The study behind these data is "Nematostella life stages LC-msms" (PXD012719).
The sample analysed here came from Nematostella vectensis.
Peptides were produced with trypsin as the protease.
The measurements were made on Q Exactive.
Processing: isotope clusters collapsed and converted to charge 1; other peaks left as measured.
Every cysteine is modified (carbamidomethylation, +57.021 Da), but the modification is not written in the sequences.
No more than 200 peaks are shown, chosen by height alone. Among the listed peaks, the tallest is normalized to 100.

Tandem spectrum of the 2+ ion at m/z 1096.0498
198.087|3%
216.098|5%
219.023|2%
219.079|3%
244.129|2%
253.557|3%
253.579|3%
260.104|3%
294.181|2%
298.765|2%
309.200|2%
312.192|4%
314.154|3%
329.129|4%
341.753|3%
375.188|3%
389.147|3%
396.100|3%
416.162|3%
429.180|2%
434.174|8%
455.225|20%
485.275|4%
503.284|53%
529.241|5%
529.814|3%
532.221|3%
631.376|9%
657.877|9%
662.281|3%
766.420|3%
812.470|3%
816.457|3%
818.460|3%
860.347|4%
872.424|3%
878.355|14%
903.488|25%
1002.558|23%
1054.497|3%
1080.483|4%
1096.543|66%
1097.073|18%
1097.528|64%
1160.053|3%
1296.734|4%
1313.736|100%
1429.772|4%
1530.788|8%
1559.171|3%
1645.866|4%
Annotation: 503.284 is y5, 631.376 is y6 +K, 816.457 is y8 +GQ, 903.488 is y9 +S, 1002.558 is y10 +V, 1313.736 is y13 +PTI, 219.079 is b2 +MS, 434.174 is b4 +QS, 662.281 is b6 +LD, 878.355 is b8 +TD, 485.275 is y5-H2O, 329.129 is b3-H2O, 416.162 is b4-H2O, 529.241 is b5-H2O, 860.347 is b8-H2O, 198.087 is SQ-H2O internal, 216.098 is SQ internal, 244.129 is VSG internal, 294.181 is PTI-H2O internal, 312.192 is PTI internal
Putative peptide: MSQSLDTDPTIVSGQKPGTTK (prob. 90%)
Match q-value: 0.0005; Measured neutral mass: 2190.085 Da; Residues whose order the peaks leave open: M1-S2, Q3-S4, L5-D6, T7-D8, P9-I11, G14-Q15, P17-K21